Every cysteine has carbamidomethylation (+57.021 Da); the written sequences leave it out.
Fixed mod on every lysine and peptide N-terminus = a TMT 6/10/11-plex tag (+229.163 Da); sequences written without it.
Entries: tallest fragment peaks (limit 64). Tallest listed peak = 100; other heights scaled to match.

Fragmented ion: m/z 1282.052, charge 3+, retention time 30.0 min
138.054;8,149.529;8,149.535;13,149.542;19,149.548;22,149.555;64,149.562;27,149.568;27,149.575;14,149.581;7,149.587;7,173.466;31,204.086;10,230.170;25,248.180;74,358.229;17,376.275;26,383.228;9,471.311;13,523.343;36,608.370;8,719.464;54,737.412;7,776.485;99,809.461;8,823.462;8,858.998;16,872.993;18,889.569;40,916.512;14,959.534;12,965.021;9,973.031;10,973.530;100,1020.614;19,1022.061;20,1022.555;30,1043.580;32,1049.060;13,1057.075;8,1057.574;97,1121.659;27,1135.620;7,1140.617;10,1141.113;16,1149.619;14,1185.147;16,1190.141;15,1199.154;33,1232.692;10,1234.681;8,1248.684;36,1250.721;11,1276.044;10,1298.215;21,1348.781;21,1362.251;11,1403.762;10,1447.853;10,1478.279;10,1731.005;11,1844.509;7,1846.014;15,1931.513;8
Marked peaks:
mz,ion
376.275,y1 +K
523.343,y2 +F
719.464,y4 +PV
776.485,y5 +G
889.569,y6 +L
1020.614,y7 +M
1121.659,y8 +T
1348.781,y10 +VQ
1447.853,y11 +V
1731.005,y14 +PSV
823.462,b10++
872.993,b11++ +V
916.512,b12++ +S
973.530,b13++ +N
1022.061,b14++ +P
1057.574,b15++ +A
1149.619,b17++ +PS
1199.154,b18++ +V
1248.684,b19++ +V
1298.215,b20++ +V
1362.251,b21++ +Q
1478.279,b23++ +TM
1232.692,y9-NH3
965.021,b13-NH3++
1049.060,b15-NH3++
1140.617,b17-H2O++
1141.113,b17-NH3++
1190.141,b18-H2O++
1403.762,b22-H2O++
1276.044,precursor-H2O+++
383.228,internal PSVV
230.170,cleaved tag
1022.555,b14++ iso1
Proposed peptide: TKQLHEESSFVSNPAPSVVVQTMLGPVFK [0.99]
Modified residues: only the fixed ones; Elemental formula: C166[13C]12H286N39[15N]3O49S; Theoretical neutral mass: 3843.1213 Da; Matched intensity: 62%; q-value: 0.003; Protein: Putative woronin body protein (CTHT_0014000, G0S1L2); Termini: one end was not made by the enzyme

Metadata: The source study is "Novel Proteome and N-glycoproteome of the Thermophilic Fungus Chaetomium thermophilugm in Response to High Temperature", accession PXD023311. The sample was prepared from Thermochaetoides thermophila. The protein sample was treated with trypsin for digestion. Instrument used: Q Exactive Plus. Fragmentation used: HCD.